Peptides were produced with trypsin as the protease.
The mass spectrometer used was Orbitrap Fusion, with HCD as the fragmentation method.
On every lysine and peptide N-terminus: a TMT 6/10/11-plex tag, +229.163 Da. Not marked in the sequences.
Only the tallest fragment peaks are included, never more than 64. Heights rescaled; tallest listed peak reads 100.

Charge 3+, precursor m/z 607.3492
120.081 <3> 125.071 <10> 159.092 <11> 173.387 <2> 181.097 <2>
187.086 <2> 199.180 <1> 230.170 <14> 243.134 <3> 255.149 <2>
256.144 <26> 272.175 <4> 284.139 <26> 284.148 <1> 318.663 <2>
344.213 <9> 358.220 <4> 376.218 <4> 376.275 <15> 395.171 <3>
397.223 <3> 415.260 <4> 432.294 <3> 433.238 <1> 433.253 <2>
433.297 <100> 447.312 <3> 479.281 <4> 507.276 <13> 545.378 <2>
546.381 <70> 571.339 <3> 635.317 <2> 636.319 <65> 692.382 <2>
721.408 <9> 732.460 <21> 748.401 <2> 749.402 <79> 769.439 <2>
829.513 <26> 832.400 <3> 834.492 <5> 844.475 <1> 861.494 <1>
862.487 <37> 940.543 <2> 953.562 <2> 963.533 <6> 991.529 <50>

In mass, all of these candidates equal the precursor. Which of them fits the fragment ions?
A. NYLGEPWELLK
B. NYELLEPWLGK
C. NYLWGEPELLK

NYELLEPWLGK, choice B. Matched b and y ions by option: 3 for A, 12 for B and 3 for C.

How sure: high
Ion assignments:
159.092 immonium W
230.170 intact tag
243.134 int(EL)
256.144 int(PW-CO)
284.139 int(PW)
344.213 b1
358.220 y4-NH3²⁺
376.275 y1
397.223 int(PWL)
415.260 y5²⁺
433.297 y2
479.281 a2
507.276 b2
546.381 y3
636.319 b3
721.408 a4
732.460 y4
749.402 b4
829.513 y5
834.492 a5
844.475 b5-H2O
862.487 b5
940.543 y6-H2O
963.533 a6
991.529 b6